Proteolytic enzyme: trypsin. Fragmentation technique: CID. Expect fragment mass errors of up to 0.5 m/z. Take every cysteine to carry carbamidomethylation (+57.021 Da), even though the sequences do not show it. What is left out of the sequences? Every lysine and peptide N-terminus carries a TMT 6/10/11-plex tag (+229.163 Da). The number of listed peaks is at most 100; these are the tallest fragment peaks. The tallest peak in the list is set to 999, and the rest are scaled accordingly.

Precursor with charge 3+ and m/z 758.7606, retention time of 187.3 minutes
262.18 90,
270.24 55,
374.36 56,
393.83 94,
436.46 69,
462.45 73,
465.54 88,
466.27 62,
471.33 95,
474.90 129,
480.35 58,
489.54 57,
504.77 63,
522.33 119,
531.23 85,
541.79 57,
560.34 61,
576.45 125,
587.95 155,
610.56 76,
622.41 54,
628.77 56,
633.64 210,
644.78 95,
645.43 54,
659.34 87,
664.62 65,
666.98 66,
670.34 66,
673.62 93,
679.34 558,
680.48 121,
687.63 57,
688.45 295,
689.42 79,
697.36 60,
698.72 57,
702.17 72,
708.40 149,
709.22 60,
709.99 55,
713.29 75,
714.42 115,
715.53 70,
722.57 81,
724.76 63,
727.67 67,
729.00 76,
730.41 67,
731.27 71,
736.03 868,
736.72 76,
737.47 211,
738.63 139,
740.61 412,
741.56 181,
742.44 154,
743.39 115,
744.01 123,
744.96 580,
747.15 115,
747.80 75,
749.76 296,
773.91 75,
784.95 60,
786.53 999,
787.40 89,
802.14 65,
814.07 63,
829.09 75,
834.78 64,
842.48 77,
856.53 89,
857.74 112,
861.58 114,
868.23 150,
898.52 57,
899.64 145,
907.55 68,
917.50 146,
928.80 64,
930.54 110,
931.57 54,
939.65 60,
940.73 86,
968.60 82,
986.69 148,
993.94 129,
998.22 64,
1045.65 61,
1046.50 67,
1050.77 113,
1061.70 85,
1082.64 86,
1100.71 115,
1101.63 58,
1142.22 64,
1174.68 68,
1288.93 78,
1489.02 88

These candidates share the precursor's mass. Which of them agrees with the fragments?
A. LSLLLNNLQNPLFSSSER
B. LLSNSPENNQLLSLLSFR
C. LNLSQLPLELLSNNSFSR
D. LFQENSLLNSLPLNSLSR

D, sequence LFQENSLLNSLPLNSLSR. Looking at matched b and y ions, we get 0 for A, 4 for B, 7 for C and 16 for D.

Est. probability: 0.99
Peaks accounted for: y2 (262.18), y5 (576.45), y7 (786.53), y7²⁺ (393.83), y8 (899.64), y9 (986.69), y10 (1100.71), y15²⁺ (829.09), b5 (861.58), b7 (1061.70), b8 (1174.68), b9 (1288.93), b10²⁺ (688.45), b11 (1489.02), b11²⁺ (744.96), b17²⁺ (1050.77), b6-H2O (930.54), b10-H2O²⁺ (679.34), b11-H2O²⁺ (736.03), y7 isotope (787.40), y10 isotope (1101.63)